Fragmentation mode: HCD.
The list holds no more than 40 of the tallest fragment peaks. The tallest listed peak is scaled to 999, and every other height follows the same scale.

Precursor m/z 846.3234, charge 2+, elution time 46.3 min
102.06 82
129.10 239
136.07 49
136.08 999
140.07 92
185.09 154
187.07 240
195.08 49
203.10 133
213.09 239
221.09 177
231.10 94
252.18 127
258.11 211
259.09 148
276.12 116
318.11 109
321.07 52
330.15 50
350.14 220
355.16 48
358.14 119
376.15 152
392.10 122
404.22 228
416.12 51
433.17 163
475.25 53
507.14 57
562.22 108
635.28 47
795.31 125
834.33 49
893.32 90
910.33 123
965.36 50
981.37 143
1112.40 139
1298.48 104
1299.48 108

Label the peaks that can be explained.
y2 +QE (276.12); y3 +K (404.22); y4 +A (475.25); y5 +C(+57.02) (635.28); y6 +C(+57.02) (795.31); y7 +D (910.33); y8 +A (981.37); y9 +M (1112.40); y11 +GE (1298.48); b2 +ET (231.10); y2-18 (258.11); y2-17 (259.09); y7-17 (893.32); b2-18 (213.09); b3-18 (376.15); b4-18 (433.17); b5-18 (562.22); a1 (102.06); a2 (203.10); int GE (187.07); int YG (221.09); int GEM (318.11); int C(+57.02)C(+57.02) (321.07); int YGE (350.14); int C(+57.02)C(+57.02)A (392.10); immonium Y (136.08); y11+i (1299.48)

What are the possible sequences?
ETYGEMADC(+57.02)C(+57.02)AKQE, 99%

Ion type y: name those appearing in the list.
y2, y3, y4, y5, y6, y7, y8, y9 and y11.